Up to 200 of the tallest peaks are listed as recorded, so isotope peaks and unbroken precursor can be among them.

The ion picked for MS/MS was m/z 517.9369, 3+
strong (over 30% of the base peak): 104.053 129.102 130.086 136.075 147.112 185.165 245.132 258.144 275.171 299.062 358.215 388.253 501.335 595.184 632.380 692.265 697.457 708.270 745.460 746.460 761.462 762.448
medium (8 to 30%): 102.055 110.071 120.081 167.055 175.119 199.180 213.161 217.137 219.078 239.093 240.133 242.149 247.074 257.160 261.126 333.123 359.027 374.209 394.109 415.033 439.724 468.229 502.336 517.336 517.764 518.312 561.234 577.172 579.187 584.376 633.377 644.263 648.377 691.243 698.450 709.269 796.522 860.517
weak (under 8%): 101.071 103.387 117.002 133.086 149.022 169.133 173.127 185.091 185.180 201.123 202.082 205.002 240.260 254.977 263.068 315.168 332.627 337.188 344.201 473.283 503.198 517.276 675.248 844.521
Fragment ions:
- y1, 147.112
- y2, 275.171
- y3, 388.253
- y4, 501.335
- y5, 632.380
- y6, 745.460
- y7, 844.521
- b2, 247.074
- b3, 394.109
- b5, 595.184
- b6, 708.270
- y1-H2O, 129.102
- y1-NH3, 130.086
- y2-H2O, 257.160
- y2-NH3, 258.144
- b5-H2O, 577.172
- b6-NH3, 691.243
- a2, 219.078
- internal-SNI, 315.168
- internal-VLM, 344.201
- internal-LML, 358.215
- immonium Q, 101.071
- immonium M, 104.053
- y4 isotope, 502.336
- y5 isotope, 633.377
- b6 isotope, 709.269
- y6 isotope, 746.460
Proposed peptide: MDM(ox)SNIVLMLIQK
Assignment confidence: 0.75
Not ruled out: M(ox)DMSNIVLMLIQK (prob. 0.25)
Positional isomers that this scan does not fully resolve.
Measured neutral mass: 1550.789 Da

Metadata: The sample comes from Homo sapiens. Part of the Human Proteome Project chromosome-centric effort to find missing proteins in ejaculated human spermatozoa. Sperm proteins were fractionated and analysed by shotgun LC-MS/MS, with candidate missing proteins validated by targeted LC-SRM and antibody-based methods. Experimental condition: material: ejaculated spermatozoa. Proteins were proteolysed with trypsin. Fragmentation was carried out by HCD.